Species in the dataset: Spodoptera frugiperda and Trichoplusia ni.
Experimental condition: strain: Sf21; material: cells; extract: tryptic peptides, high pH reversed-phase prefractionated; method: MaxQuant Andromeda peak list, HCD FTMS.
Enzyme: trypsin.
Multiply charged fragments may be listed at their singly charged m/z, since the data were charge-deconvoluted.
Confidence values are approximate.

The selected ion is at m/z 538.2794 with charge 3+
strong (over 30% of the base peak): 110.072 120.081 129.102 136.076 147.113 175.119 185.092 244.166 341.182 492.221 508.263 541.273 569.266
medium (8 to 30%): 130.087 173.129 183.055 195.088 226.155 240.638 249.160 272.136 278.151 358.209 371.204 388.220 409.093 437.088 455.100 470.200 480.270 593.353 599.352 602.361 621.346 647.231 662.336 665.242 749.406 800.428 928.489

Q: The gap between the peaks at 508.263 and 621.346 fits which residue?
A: Gap of 113.083 observed, consistent with residue mass 113.084 for leucine or isoleucine (L/I).

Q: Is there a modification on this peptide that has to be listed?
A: Yes. On the peptide: oxidation on M7.

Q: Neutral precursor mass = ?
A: 1611.816 Da, i.e. (m/z − 1.00728) × 3.

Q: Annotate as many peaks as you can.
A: y1 175.12, y5 602.36, b2 272.14, b3 371.20, b4 508.26, b5 621.35, b6 749.41, y7-CH4SO 800.43, y8-CH4SO 928.49, a4 480.27, a5 593.35, imm(H) 110.07

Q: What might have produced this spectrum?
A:
- RDVHLQM[Oxidation]DNVTIR, probability 0.99

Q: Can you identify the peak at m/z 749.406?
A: The m/z 749.406 peak is b6, meaning the first 6 residues (RDVHLQ), charge 1+.

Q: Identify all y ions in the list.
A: y1 and y5.

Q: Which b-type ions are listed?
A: b2, b3, b4, b5 and b6.

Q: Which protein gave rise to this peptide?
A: pantothenate kinase (LOC118278819, A0A9R0E6E4, Spodoptera frugiperda), residues 134 to 146 (not unique: other genes encoding it, 1).